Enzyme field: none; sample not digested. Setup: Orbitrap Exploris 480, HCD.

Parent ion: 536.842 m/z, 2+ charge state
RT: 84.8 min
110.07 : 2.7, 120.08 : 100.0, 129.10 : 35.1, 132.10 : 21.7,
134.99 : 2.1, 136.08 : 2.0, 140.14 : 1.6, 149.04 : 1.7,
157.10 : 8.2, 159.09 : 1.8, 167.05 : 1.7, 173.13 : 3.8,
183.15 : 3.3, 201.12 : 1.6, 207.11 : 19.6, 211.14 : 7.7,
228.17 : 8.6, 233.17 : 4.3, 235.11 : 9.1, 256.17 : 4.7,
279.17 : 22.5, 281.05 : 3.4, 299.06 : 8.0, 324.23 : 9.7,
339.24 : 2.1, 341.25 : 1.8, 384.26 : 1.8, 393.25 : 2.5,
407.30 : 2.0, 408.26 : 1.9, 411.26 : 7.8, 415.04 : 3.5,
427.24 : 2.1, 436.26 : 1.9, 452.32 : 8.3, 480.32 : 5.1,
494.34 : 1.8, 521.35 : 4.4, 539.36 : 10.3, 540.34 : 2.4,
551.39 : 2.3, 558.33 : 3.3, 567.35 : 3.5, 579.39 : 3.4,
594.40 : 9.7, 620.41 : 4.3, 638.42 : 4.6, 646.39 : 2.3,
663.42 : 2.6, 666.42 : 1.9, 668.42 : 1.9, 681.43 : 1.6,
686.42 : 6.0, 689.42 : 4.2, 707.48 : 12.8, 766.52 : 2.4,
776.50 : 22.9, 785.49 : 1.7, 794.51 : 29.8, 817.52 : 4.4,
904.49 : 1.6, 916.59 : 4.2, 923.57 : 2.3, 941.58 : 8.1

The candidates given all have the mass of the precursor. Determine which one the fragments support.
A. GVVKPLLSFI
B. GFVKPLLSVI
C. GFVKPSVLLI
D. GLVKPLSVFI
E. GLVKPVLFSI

A, namely GVVKPLLSFI. Matching b and y ions: 12 for A, 2 for B, 2 for C, 4 for D and 4 for E.

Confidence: very strong
Peak assignments: 120.08 immonium F | 129.10 a2 | 132.10 y1 | 157.10 b2 | 173.13 int. LS-CO | 183.15 int. PL-CO | 201.12 int. LS | 207.11 int. SF-CO | 211.14 int. PL | 228.17 a3 | 235.11 int. SF | 256.17 b3 | 279.17 y2 | 324.23 int. PLL | 339.24 int. KPL | 384.26 b4 | 411.26 int. PLLS | 452.32 int. KPLL | 558.33 int. PLLSF | 594.40 b6 | 689.42 y6 | 707.48 b7 | 766.52 a8 | 776.50 b8-H2O | 794.51 b8 | 817.52 y7 | 916.59 y8 | 923.57 b9-H2O | 941.58 b9